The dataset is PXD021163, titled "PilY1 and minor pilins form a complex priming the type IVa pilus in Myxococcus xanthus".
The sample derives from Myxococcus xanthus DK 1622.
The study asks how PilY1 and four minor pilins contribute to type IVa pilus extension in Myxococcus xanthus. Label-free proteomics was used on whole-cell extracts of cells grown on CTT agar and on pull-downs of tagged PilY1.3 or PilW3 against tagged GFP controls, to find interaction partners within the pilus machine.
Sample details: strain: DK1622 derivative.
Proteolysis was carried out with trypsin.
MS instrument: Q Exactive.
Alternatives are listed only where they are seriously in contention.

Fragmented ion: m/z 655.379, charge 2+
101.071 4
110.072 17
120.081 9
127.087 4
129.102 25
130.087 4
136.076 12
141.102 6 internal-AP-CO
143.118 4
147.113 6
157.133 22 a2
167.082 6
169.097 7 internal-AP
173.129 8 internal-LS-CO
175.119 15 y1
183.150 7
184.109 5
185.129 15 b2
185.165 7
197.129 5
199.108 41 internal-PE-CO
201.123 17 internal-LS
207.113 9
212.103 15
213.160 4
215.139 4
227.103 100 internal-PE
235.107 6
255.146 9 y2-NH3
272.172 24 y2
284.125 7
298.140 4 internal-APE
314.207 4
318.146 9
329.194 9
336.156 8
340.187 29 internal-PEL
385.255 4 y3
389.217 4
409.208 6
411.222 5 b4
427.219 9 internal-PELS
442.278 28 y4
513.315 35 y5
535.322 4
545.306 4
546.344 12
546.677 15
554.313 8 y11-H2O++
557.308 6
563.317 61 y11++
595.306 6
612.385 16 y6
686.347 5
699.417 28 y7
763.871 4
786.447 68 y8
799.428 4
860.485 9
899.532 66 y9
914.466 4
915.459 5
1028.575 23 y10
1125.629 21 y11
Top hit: LAPELSSVAGLPR
Confidence in the match: 0.99
Other possibilities: none
Molecular formula: C58H100N16O18
Calculated mass: 1308.7402 Da
Intensity explained: 71%
From protein: FeS assembly protein SufD (sufD, Q1DD58)
Position in protein: 99-111
Measured neutral mass: 1308.743 Da
Residues whose order the peaks leave open: L1-A2